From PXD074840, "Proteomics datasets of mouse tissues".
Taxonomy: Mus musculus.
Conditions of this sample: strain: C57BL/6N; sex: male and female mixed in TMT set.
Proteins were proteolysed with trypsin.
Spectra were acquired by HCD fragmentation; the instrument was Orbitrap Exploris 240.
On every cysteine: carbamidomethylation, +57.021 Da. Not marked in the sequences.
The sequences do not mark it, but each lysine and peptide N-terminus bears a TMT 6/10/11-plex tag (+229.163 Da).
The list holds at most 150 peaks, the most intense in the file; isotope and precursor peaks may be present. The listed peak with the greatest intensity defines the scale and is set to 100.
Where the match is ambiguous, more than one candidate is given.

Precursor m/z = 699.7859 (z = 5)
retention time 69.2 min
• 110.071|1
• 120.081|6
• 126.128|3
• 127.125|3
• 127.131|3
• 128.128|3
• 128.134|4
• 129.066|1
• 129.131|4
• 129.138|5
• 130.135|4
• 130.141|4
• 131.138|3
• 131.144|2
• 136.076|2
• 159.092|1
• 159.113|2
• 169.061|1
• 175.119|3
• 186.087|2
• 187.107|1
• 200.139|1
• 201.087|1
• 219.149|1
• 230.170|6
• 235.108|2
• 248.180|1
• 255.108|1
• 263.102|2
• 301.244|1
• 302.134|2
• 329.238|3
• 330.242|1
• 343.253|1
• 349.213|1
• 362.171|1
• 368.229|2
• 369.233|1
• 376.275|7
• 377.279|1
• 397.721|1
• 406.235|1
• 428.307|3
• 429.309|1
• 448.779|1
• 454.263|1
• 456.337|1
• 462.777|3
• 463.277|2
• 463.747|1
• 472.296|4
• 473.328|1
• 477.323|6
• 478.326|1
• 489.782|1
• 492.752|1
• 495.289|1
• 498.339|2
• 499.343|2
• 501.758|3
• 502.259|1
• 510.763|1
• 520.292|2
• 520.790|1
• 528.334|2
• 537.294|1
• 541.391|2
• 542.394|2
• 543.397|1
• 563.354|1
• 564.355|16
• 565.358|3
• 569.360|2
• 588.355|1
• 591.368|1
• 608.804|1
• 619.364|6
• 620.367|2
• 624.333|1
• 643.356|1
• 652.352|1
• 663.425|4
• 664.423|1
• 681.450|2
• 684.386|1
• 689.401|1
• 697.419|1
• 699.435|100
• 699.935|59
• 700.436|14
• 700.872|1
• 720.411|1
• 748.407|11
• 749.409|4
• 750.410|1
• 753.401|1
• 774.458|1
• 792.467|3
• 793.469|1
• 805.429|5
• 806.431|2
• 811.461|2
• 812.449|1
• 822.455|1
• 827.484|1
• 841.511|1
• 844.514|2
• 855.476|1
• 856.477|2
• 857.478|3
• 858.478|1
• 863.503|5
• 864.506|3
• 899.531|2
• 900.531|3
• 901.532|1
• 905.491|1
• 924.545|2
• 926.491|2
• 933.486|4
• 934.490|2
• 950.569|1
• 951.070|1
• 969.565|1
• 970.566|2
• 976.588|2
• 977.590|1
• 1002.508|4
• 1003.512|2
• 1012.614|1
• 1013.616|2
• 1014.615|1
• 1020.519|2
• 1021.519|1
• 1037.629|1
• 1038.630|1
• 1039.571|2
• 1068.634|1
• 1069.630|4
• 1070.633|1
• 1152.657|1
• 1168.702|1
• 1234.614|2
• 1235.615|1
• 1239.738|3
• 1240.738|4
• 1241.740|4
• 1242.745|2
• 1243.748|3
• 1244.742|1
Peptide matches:
- IEFEGQSVDFVDPNKQNLIAEVSTK, 0.99
Molecular formula: C148[13C]12H255N34[15N]3O49 | Bond coverage: 16 of 24 | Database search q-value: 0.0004 | From protein: Carbamoyl-phosphate synthase [ammonia], mitochondrial (Cps1, Q8C196) | Residues: 183-207
What each peak is: 120.081 Imm-F, 126.128 reporter ion, 127.125 reporter ion, 127.131 reporter ion, 128.128 reporter ion, 128.134 reporter ion, 129.131 reporter ion, 129.138 reporter ion, 130.135 reporter ion, 130.141 reporter ion, 131.138 reporter ion, 131.144 reporter ion, 159.113 internal SV-CO, 186.087 internal GQ, 187.107 internal SV, 201.087 internal AE, 230.170 cleaved tag, 235.108 internal DF-CO, 263.102 internal DF, 302.134 internal SVD, 343.253 b1, 362.171 internal VDF, 376.275 y1, 377.279 y1 isotope, 472.296 b2, 477.323 y2, 478.326 y2 isotope, 564.355 y3, 565.358 y3 isotope, 569.360 internal PNK, 591.368 a3, 619.364 b3, 620.367 b3 isotope, 663.425 y4, 664.423 y4 isotope, 684.386 internal DPNK, 697.419 internal PNKQ, 720.411 a4, 748.407 b4, 749.409 b4 isotope, 750.410 b4 2nd isotope, 774.458 y5-H2O, 792.467 y5, 793.469 y5 isotope, 805.429 b5, 806.431 b5 isotope, 811.461 internal PNKQN, 863.503 y6, 864.506 y6 isotope, 905.491 a6, 924.545 internal PNKQNL, 933.486 b6, 934.490 b6 isotope, 950.569 y13^2+, 951.070 y13^2+ isotope, 976.588 y7, 977.590 y7 isotope, 1002.508 b7-H2O, 1003.512 b7-H2O isotope, 1020.519 b7, 1021.519 b7 isotope, 1234.614 b9, 1235.615 b9 isotope